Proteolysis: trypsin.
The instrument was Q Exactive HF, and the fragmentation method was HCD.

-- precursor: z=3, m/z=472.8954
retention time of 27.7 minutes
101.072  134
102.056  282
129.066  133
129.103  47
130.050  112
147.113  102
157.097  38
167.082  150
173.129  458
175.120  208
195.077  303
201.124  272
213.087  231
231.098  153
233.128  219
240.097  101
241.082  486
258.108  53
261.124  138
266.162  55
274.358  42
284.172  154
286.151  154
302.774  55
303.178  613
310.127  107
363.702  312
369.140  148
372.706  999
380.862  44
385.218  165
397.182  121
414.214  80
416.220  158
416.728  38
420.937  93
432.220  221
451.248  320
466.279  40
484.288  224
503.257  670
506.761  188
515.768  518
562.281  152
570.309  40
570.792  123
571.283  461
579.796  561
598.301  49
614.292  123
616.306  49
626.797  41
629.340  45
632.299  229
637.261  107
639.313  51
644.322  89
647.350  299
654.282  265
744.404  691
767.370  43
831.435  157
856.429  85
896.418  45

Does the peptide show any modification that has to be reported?
The answer is no.

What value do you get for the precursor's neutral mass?
Applying (m/z − 1.00728) × 3 yields 1415.664 Da.

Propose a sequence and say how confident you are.
EEQERLEAEQR
Reliability: 0.99

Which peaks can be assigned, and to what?
175.120 [y1], 303.178 [y2], 432.220 [y3], 503.257 [y4], 632.299 [y5], 451.248 [y7^2], 515.768 [y8^2], 579.796 [y9^2], 644.322 [y10^2], 286.151 [y2-NH3], 414.214 [y3-H2O], 614.292 [y5-H2O], 506.761 [y8-H2O^2], 570.792 [y9-H2O^2], 571.283 [y9-NH3^2], 241.082 [b2-H2O], 369.140 [b3-H2O], 654.282 [b5-H2O], 767.370 [b6-H2O], 896.418 [b7-H2O], 102.056 [a1], 231.098 [a2], 240.097 [int EQ-H2O], 258.108 [int EQ], 101.072 [imm Q]
Another precursor seems to contribute: ISPYVTHK, 2+, precursor 472.76. Ions: 147.113 [y1], 201.124 [b2], 284.172 [y2], 385.218 [y3], 484.288 [y4], 647.350 [y5], 744.404 [y6], 831.435 [y7]